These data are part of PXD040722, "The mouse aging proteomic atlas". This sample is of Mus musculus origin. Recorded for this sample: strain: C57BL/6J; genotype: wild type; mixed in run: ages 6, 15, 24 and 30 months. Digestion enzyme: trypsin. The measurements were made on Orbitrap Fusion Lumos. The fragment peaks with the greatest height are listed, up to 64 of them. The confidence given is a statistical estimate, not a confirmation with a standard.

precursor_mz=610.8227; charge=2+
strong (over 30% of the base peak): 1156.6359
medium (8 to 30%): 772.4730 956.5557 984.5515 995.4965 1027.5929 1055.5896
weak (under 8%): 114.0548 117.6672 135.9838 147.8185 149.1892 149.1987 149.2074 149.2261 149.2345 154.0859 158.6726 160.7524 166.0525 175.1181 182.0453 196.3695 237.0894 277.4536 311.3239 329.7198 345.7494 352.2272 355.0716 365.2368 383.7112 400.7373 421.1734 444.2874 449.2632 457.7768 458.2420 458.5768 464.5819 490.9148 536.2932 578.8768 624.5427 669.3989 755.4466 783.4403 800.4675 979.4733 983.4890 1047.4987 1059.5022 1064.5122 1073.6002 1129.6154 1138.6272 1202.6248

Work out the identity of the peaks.
a4: 772.4730
b6: 984.5515
a6: 956.5557
b7: 1055.5896
a7: 1027.5929
b4-NH3: 783.4403
b4 2+: 400.7373
b4: 800.4675
b5 2+: 449.2632
y2: 237.0894
y1: 166.0525
b3-NH3: 669.3989
y4: 421.1734

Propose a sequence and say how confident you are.
1. (+304.21)-RPQNPSAM(+15.99) - 0.95

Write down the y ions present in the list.
y1, y2 and y4.

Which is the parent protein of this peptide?
Isoform 4 of Signal peptide peptidase (Hm13, Q9D8V0-4), residues 387 to 394.